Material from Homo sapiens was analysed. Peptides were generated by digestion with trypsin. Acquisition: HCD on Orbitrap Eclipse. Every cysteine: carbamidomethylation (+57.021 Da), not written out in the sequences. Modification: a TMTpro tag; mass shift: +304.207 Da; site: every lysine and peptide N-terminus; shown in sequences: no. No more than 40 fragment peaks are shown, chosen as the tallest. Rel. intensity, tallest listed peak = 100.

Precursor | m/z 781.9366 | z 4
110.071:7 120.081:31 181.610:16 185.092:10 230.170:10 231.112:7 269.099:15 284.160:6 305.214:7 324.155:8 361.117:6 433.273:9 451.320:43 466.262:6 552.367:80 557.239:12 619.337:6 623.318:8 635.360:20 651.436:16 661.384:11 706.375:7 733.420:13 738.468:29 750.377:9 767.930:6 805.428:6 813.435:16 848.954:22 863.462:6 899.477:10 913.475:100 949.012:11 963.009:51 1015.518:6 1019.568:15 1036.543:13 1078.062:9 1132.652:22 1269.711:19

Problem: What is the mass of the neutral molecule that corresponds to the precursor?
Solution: With 1.00728 as the proton mass, (m/z − 1.00728) × 4 = 3123.717 Da.

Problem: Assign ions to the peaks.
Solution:
913.475,b(14)^2
552.367,y(2)
963.009,b(15)^2
451.320,y(1)
120.081,F immonium
738.468,y(4)
848.954,b(13)^2
1132.652,b(8)
635.360,b(9)^2
1269.711,b(9)
813.435,b(12)^2
651.436,y(3)
1019.568,b(7)
733.420,b(11)^2
1036.543,b(16)^2
557.239,int(PVCAE)
661.384,b(3)
1078.062,b(17)-H2O^2
433.273,b(1)
110.071,H immonium
305.214,tag ion
361.117,int(CAE)

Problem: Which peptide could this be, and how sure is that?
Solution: QLDSTIGIHPVCAEVFTTLSVTK, almost certain, 99%

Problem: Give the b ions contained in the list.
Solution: b1, b3, b7, b8, b9, b11, b12, b13, b14, b15 and b16.

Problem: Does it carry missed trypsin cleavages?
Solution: Missed sites: 0.